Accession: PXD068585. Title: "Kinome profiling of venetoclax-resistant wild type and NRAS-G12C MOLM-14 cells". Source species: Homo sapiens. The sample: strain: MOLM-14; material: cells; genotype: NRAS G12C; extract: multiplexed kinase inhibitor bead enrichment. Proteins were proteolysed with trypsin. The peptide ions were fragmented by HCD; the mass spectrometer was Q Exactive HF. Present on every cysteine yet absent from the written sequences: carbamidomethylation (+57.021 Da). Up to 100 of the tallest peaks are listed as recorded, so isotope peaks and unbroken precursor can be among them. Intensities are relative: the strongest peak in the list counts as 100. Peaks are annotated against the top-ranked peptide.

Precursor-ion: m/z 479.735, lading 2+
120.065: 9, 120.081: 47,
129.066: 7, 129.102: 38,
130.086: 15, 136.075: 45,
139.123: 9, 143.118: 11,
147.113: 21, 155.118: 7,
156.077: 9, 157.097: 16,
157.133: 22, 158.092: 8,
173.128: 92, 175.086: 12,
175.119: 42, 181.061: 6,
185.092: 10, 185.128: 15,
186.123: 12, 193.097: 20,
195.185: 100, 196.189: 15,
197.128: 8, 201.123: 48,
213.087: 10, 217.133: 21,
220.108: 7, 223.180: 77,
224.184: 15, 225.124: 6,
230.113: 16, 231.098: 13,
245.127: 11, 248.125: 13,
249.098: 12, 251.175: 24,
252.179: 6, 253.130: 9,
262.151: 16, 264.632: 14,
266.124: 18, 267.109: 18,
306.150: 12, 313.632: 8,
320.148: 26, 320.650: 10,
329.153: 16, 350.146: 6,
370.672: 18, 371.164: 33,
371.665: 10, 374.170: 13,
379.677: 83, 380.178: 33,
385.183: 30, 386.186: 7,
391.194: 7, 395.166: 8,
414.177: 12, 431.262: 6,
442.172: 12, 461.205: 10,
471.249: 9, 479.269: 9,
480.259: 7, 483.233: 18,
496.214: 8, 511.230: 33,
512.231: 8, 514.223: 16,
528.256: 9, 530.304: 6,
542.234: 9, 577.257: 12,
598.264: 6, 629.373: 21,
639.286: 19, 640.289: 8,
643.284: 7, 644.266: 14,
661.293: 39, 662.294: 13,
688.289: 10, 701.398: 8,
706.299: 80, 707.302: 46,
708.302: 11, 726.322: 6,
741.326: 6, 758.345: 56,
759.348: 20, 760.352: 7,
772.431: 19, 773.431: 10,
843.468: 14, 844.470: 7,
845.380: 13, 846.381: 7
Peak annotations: 120.065: y_1 | 248.125: y_2 | 385.183: y_3 | 514.223: y_4 | 661.293: y_5 | 758.345: y_6 | 379.677: y_6(2+) | 845.380: y_7 | 201.123: b_2 | 230.113: y_2-H2O | 231.098: y_2-NH3 | 496.214: y_4-H2O | 643.284: y_5-H2O | 644.266: y_5-NH3 | 741.326: y_6-NH3 | 370.672: y_6-H2O(2+) | 371.164: y_6-NH3(2+) | 173.128: a_2 | 374.170: int. PFE | 395.166: int. EHQ | 414.177: int. FEH | 461.205: int. SPFE | 511.230: int. PFEH | 542.234: int. FEHQ | 639.286: int. PFEHQ | 120.081: immonium F | 371.665: y_6-NH3(2+)+i | 380.178: y_6(2+)+i | 386.186: y_3+i | 512.231: int. PFEH+i | 640.289: int. PFEHQ+i | 662.294: y_5+i | 759.348: y_6+i | 760.352: y_6+2i | 846.381: y_7+i
Rank 1: ISPFEHQT
Match probability: 99%
Modifications: none
Molecular formula: C43H63N11O14
Monoisotopic mass: 957.4556 Da
Bonds covered: 7 of 7
Precursor neutral mass: 957.455 Da
Order taken from the database: none